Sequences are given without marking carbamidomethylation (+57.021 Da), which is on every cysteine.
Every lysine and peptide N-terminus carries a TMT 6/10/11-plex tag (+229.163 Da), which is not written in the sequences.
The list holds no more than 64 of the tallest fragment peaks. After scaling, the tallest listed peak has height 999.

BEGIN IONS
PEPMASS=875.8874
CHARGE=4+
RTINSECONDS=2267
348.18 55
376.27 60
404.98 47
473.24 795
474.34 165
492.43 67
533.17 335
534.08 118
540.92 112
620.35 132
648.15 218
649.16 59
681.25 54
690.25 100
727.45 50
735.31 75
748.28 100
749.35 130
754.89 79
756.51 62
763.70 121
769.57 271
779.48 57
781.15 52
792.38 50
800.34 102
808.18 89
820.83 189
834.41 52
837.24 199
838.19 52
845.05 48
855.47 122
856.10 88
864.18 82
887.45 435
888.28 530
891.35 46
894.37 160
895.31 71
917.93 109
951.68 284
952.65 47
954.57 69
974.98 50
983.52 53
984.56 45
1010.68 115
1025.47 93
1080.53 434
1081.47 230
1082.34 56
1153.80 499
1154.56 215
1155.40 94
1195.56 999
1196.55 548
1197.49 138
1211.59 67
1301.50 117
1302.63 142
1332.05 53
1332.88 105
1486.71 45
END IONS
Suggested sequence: GCQDFGWDPCFQPDGYEQTYAEM[Oxidation]PK
Probability correct: 0.99
Mods: oxidation on M23
Calculated mass: 3499.5201 Da
Precursor error: +0.1 ppm
Intensity explained: 58%
Bonds covered: 13 of 24
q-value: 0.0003
From protein: Inosine triphosphate pyrophosphatase (ITPA, Q9BY32)
Residues: 145-169
Neutral mass: 3499.520 Da
Order taken from the database: G1-D4, P9-C10, P13-T19, Y20-A21
Assignments:
mz,ion
1195.56,b8
473.24,y2
1196.55,b8 iso1
1153.80,y17++
887.45,y13++
1080.53,b7 or b16++
951.68,y14++
837.24,b5
474.34,y2 iso1
894.37,b6
620.35,y3
749.35,y4
855.47,b12-H2O++
540.92,b7++
1332.88,y20++
800.34,b11++
690.25,b4
1025.47,y15++
864.18,b12++
895.31,b6 iso1
492.43,y6++
376.27,y1
983.52,y6
1332.05,b20-H2O++
838.19,b5 iso1
1486.71,y10-H2O

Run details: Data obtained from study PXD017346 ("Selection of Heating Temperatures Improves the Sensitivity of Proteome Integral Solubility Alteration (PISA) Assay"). Sample origin: Homo sapiens. Peptides were generated by digestion with trypsin. Which instrument and fragmentation? Orbitrap Fusion and CID. Expect fragment mass errors of up to 0.5 m/z.